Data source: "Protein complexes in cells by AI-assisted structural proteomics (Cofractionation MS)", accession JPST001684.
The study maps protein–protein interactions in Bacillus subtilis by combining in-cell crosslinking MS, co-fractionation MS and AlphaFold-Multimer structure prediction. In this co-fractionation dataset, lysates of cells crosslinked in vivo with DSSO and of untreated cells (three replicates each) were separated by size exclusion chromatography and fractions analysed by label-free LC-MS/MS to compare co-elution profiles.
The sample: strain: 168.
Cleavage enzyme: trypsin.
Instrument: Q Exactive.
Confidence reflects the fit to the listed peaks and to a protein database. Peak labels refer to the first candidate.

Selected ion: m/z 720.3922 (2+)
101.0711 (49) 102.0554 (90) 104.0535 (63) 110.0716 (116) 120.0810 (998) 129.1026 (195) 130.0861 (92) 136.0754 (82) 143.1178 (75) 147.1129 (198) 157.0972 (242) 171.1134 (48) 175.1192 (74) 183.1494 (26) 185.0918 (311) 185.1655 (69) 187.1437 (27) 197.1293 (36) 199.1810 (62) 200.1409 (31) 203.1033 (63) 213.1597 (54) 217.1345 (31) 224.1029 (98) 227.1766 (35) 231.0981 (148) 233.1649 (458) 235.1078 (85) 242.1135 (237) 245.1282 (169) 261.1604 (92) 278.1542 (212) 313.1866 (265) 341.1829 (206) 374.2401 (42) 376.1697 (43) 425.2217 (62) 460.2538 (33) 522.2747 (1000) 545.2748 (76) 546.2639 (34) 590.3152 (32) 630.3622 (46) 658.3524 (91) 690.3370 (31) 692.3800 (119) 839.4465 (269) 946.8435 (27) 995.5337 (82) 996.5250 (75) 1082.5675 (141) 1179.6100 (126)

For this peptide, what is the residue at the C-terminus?
Lysine, K.

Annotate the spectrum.
147.11	y1
278.15	y2
425.22	y3
522.27	y4
692.38	y6
839.45	y7
995.53	y9
1082.57	y10
1179.61	y11
590.32	y11++
261.16	b2
129.10	y1-H2O
130.09	y1-NH3
233.16	a2
143.12	internal-GI-CO
157.10	internal-GV
171.11	internal-GI
185.09	internal-PS
217.13	internal-FP-CO
224.10	internal-PSG-H2O
242.11	internal-PSG
245.13	internal-FP
341.18	internal-PSGV
376.17	internal-PFM
545.27	internal-PSGVFG
104.05	imm. M
120.08	imm. F

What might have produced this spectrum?
LFPSGVFGIPFMK (0.99)

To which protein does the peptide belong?
2-dehydro-3-deoxy-phosphogluconate aldolase (kdgA, P50846), residues 131 to 143.

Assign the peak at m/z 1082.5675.
m/z 1082.5675 is labelled y10, which refers to the last 10 residues (SGVFGIPFMK), charge 1+.

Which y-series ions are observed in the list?
y1, y2, y3, y4, y6, y7, y9, y10 and y11.

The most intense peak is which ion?
Identity of m/z 522.2747: y4 - the last 4 residues (PFMK), charge 1+.